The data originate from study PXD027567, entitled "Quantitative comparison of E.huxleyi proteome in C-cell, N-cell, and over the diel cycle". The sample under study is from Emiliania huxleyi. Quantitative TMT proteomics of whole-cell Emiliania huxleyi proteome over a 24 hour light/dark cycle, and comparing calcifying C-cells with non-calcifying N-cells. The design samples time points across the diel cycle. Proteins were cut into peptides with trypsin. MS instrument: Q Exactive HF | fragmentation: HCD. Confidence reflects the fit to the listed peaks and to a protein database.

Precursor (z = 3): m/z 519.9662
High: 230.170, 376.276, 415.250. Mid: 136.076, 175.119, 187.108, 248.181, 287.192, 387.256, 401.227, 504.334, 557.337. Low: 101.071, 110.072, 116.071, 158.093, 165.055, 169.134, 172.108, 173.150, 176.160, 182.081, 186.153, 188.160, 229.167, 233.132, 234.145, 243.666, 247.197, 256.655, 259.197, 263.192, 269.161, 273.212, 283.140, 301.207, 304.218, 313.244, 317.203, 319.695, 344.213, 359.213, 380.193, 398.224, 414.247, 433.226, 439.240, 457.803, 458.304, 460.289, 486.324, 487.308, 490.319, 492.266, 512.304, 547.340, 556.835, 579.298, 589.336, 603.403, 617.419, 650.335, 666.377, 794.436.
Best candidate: (+229.16)-GQPPGQM(+15.99)LQK(+229.16)
Posterior probability: 0.99
Other contenders: n/a
Modifications: a TMT 6/10/11-plex tag on the N-terminus, oxidation on M7 and a TMT 6/10/11-plex tag on K10
Elemental formula: C62[13C]8H118N16[15N]2O19S
Calculated mass: 1556.8750 Da
Share of listed intensity explained: 52%
Precursor neutral mass: 1556.877 Da
Assignments: 376.276 = y1 | 504.334 = y2 | 617.419 = y3 | 287.192 = b1 | 415.250 = b2 | 512.304 = b3 | 666.377 = b5 | 794.436 = b6 | 486.324 = y2-H2O | 487.308 = y2-NH3 | 398.224 = b2-NH3 | 259.197 = a1 | 387.256 = a2 | 283.140 = internal PGQ | 380.193 = internal QPPG | 101.071 = immonium Q | 230.170 = tag ion